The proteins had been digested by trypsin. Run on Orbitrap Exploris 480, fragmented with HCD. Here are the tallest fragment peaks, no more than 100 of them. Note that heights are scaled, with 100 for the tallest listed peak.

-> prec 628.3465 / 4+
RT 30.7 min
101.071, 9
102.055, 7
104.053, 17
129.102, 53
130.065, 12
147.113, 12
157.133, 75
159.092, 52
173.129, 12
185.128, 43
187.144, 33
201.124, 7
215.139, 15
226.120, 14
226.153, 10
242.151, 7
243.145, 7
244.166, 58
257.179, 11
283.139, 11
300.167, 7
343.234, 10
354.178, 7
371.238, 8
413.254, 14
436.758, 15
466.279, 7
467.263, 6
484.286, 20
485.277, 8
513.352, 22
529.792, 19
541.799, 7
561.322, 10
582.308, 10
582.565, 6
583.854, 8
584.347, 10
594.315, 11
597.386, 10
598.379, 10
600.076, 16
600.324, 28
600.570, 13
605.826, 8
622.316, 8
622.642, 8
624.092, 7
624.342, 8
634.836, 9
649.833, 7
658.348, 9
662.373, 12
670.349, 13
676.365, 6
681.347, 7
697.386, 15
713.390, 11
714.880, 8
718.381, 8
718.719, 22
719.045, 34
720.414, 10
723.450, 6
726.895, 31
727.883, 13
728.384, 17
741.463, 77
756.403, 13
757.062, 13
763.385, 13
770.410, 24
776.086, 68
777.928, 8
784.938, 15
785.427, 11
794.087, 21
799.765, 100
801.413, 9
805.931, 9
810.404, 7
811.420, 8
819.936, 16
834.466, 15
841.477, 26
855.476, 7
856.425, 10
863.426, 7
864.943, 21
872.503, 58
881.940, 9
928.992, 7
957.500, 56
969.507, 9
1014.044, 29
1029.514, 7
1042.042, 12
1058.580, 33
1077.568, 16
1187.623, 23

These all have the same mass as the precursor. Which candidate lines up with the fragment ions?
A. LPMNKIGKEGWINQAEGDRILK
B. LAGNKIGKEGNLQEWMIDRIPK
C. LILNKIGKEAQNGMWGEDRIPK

Choose B, LAGNKIGKEGNLQEWMIDRIPK. b and y ions with a match: 3 for A, 31 for B and 8 for C.

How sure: 0.99
Explained peaks:
101.071 → immonium Q
102.055 → immonium E
104.053 → immonium M
129.102 → y1-H2O
147.113 → y1
157.133 → a2
159.092 → immonium W
185.128 → b2
242.151 → b3
243.145 → internal-NK
244.166 → y2
257.179 → y4(2+)
300.167 → internal-GNK
371.238 → y6(2+)
413.254 → internal-GNKI
436.758 → y7(2+)
466.279 → b5-H2O
467.263 → b5-NH3
484.286 → b5
513.352 → y4
529.792 → y8(2+)
541.799 → b11(2+)
594.315 → y9(2+)
600.076 → y21(4+)
600.324 → y21(4+) iso1
600.570 → y21(4+) iso2
624.092 → precursor-NH3(4+)
624.342 → precursor-NH3(4+) iso1
649.833 → y10-NH3(2+)
658.348 → y10(2+)
662.373 → b13(2+)
676.365 → y17(3+)
714.880 → y11(2+)
718.381 → b14-NH3(2+)
718.719 → b19(3+)
723.450 → y6-H2O
726.895 → b14(2+)
741.463 → y6
756.403 → b20(3+)
763.385 → y12-NH3(2+)
776.086 → y20(3+)
799.765 → y21(3+)
811.420 → b15-NH3(2+)
819.936 → b15(2+)
855.476 → y7-NH3
856.425 → y14-NH3(2+)
864.943 → y14(2+)
872.503 → y7
928.992 → y15(2+)
957.500 → y16(2+)
1014.044 → y17(2+)
1058.580 → y8
1077.568 → b19(2+)
1187.623 → y9